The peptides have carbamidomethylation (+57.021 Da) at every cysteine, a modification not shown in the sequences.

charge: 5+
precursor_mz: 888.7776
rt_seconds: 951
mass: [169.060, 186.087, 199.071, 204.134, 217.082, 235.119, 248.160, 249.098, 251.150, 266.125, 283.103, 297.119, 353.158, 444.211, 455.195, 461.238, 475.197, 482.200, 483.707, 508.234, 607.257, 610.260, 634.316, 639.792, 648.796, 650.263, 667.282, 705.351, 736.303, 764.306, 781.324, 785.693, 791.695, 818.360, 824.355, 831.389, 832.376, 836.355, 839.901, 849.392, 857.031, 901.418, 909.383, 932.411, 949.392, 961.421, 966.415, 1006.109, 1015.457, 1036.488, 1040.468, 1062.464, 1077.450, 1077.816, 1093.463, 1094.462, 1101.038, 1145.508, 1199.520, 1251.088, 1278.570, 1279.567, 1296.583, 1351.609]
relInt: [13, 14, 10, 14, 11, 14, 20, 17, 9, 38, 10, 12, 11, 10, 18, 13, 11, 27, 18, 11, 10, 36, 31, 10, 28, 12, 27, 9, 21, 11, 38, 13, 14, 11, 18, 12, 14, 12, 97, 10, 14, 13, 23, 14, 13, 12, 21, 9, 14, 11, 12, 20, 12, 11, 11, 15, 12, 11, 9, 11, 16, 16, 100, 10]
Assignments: 204.134 [y2 +GK], 461.238 [y4 +QE], 832.376 [y7 +QQD], 961.421 [y8 +E], 1062.464 [y9 +T], 1199.520 [y10 +H], 1296.583 [y11 +P], 648.796 [y11^2+], 266.125 [b2 +HQ], 353.158 [b3 +S], 482.200 [b4 +E], 610.260 [b5 +Q], 667.282 [b6 +G], 781.324 [b7 +N], 909.383 [b8 +Q], 455.195 [b8^2+], 966.415 [b9 +G], 483.707 [b9^2+], 1094.462 [b10 +Q], 444.211 [y4-17], 1278.570 [y11-18], 1279.567 [y11-17], 639.792 [y11-18^2+], 1036.488 [y19-98^2+], 1251.088 [y23-98^2+], 249.098 [b2-17], 297.119 [b5-17^2+], 764.306 [b7-17], 475.197 [b9-17^2+], 186.087 [int. QG], 199.071 [int. SE-18], 217.082 [int. SE], 235.119 [int. PH], 251.150 [int. HI]
Peptide call: HQSEQGNQGQESDSEAEGEDKAAGS(ph)KEHIPHTEQQDQEGK - more likely than not; else HQSEQGNQGQES(ph)DSEAEGEDKAAGSKEHIPHTEQQDQEGK - less likely; else HQSEQGNQGQESDS(ph)EAEGEDKAAGSKEHIPHTEQQDQEGK - less likely
The doubt is over which residue is modified.
From protein: SPARC-like protein 1 (Sparcl1, P70663)
Position in protein: 259-298
Protein's organism: Mus musculus

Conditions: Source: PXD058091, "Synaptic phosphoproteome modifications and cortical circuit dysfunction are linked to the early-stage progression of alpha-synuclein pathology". The specimen is from Mus musculus. Conditions of this sample: strain: C57; material: sensorimotor cortex homogenate; treatment: monomeric alpha-synuclein (control); time: 3 months post-injection; extract: phosphopeptide enrichment (PolyMAC). Protease: trypsin. The measurements used Orbitrap Fusion Lumos as the mass spectrometer and HCD for fragmentation.